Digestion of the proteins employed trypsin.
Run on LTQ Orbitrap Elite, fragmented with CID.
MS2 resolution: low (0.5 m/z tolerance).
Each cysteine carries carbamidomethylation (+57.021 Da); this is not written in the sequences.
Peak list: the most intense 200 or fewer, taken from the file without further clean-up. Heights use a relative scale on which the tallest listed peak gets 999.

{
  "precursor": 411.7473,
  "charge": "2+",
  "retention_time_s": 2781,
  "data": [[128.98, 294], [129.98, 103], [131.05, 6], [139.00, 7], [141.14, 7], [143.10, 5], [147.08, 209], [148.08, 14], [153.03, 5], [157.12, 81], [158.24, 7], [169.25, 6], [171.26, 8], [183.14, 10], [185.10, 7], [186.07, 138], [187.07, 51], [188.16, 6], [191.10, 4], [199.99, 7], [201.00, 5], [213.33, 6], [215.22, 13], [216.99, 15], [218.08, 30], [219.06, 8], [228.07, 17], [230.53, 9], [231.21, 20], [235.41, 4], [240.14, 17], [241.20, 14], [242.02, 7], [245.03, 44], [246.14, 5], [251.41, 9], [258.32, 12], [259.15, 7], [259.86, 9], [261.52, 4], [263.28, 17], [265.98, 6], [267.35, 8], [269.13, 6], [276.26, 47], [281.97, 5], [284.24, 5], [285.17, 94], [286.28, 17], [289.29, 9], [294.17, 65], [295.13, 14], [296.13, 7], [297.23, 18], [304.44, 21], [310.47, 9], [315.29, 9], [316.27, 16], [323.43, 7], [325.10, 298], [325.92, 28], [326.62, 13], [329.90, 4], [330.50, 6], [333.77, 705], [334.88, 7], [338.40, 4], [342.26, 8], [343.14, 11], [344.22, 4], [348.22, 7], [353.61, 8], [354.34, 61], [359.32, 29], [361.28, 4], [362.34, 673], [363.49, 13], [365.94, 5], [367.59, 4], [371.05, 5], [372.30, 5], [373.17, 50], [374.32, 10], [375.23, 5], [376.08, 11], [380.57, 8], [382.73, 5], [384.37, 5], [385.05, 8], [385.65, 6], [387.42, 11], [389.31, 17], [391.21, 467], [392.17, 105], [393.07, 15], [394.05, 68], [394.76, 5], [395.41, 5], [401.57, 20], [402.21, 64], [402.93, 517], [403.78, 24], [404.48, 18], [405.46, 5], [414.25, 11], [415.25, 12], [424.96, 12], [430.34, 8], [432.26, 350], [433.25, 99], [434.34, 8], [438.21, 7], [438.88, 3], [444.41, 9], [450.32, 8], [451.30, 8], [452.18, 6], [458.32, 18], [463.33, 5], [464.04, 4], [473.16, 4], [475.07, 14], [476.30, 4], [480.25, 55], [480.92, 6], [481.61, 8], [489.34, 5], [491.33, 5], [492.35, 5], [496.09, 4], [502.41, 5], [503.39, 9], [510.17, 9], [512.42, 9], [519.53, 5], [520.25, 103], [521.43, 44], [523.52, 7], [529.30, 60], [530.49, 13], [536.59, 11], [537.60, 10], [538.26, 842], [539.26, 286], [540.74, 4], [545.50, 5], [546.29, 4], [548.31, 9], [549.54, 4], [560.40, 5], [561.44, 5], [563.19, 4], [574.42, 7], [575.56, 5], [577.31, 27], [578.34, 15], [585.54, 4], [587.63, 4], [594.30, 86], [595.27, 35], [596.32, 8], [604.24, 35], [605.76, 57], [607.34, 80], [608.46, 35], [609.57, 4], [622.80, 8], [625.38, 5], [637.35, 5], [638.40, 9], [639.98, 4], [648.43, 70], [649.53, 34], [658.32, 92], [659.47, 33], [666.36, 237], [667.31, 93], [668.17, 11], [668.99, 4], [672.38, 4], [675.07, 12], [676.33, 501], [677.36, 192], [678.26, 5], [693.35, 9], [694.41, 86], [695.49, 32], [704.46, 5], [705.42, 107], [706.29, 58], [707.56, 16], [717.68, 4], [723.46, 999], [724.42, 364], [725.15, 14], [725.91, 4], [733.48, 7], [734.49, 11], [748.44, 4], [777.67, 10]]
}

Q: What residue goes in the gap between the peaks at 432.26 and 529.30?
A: The step is 97.04; proline (P) has residue mass 97.05 and matches it.

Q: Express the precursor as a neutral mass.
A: Mass (neutral) 821.480 Da, computed as (m/z − 1.00728) × 2.

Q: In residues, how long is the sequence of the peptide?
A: A total of 7 residues.

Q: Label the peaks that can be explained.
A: 128.98 (a2 or y1-H2O) | 147.08 (y1) | 157.12 (b2) | 285.17 (b3) | 294.17 (y2) | 333.77 (y5^2) | 362.34 (y6^2) | 373.17 (y3-H2O) | 374.32 (y3-H2O+i) | 391.21 (y3) | 392.17 (y3+i) | 402.93 (parent-H2O^2) | 432.26 (b4) | 433.25 (b4+i) | 520.25 (y4-H2O) | 521.43 (y4-H2O+i) | 529.30 (b5) | 530.49 (b5+i) | 538.26 (y4) | 539.26 (y4+i) | 658.32 (b6-H2O) | 666.36 (y5) | 667.31 (y5+i) | 676.33 (b6) | 677.36 (b6+i) | 705.42 (y6-H2O) | 723.46 (y6) | 724.42 (y6+i)

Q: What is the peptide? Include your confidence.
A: VGKFPFK 99%

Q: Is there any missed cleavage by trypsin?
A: It contains 1, located after K3.